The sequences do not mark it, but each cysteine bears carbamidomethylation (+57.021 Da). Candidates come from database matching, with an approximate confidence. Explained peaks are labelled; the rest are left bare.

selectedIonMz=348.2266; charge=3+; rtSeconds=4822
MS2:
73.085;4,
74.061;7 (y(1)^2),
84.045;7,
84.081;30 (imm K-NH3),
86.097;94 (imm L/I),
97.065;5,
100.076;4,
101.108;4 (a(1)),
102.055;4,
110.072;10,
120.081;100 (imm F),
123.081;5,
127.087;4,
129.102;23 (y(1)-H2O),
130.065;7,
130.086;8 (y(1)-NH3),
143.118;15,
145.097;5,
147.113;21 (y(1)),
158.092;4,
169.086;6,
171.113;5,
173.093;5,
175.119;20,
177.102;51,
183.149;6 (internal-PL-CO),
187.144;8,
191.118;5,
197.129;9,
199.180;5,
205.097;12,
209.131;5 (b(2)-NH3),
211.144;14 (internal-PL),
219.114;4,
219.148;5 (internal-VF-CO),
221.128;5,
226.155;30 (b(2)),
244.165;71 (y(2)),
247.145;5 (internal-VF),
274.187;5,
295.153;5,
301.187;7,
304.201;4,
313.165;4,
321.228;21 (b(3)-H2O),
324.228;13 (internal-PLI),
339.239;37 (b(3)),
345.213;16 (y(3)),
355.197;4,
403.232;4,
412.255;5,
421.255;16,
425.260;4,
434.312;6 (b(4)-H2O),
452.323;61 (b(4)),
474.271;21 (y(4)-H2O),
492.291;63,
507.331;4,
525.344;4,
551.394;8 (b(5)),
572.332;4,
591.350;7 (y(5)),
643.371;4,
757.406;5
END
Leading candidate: KPLIVFTPK
Est. probability: 0.99
Elemental formula: C52H87N11O11; Calculated mass: 1041.6587 Da; Error: -0.7 ppm; Explained intensity: 64%; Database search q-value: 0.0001

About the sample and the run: Source species: Mus musculus. Conditions of this sample: material: whole brain lysate immunoprecipitate; treatment: control IgG IP; extract: gel plug in-gel tryptic digest. The peptides come from proteins digested with trypsin. The fragmentation method was HCD, and the measurements were made on Q Exactive Plus.